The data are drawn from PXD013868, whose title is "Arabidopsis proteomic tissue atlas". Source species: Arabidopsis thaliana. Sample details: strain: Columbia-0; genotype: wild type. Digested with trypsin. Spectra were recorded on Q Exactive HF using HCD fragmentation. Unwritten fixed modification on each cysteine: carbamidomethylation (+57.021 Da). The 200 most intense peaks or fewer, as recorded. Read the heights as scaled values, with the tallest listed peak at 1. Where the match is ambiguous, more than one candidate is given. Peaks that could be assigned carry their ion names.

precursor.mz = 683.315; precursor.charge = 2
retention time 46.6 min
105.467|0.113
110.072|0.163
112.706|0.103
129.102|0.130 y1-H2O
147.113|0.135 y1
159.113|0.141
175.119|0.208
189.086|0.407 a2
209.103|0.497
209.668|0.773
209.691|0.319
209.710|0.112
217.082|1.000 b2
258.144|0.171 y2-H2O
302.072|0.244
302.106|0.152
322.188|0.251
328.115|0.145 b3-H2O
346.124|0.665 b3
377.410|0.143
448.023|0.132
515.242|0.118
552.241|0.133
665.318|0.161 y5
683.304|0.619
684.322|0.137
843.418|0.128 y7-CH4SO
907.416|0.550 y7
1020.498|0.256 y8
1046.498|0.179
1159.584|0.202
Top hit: SEELNQLM(ox)EEK
Confidence in the match: very high
Calculated mass: 1364.6130 Da
Bonds covered: 5 of 10